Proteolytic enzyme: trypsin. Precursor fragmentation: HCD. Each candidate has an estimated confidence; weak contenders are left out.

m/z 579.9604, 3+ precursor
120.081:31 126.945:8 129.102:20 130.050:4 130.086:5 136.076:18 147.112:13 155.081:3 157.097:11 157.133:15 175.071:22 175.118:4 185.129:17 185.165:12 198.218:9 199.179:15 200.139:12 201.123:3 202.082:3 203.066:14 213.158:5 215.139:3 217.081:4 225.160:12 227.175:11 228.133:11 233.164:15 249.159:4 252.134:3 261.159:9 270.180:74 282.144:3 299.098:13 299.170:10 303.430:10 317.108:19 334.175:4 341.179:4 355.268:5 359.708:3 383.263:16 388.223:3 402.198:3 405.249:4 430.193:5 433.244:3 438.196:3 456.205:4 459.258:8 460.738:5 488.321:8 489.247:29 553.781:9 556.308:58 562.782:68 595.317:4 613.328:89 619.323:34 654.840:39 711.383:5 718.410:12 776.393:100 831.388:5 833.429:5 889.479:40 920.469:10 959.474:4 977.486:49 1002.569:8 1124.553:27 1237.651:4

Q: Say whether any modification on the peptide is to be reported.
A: No modification to report.

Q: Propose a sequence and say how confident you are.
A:
* DSNLALFGSDTEKNVK	0.99

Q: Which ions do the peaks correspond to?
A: 147.112 -> y_1+; 488.321 -> y_4+; 718.410 -> y_6+; 359.708 -> y_6++; 833.429 -> y_7+; 920.469 -> y_8+; 460.738 -> y_8++; 977.486 -> y_9+; 489.247 -> y_9++; 1124.553 -> y_10+; 562.782 -> y_10++; 1237.651 -> y_11+; 619.323 -> y_11++; 654.840 -> y_12++; 711.383 -> y_13++; 203.066 -> b_2+; 317.108 -> b_3+; 430.193 -> b_4+; 129.102 -> y_1-H2O+; 130.086 -> y_1-NH3+; 959.474 -> y_9-H2O+; 553.781 -> y_10-H2O++; 299.098 -> b_3-H2O+; 175.071 -> a_2+; 402.198 -> a_4+; 299.170 -> int. NLA; 120.081 -> imm. F

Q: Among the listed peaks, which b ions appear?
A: b2, b3 and b4.

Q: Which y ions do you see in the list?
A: y1, y4, y6, y7, y8, y9, y10, y11, y12 and y13.

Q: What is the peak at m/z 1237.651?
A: Assignment for m/z 1237.651: y_11+, i.e. the last 11 residues (LFGSDTEKNVK), charge 1+.

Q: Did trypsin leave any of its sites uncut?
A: Yes; the enzyme missed 1, after K13.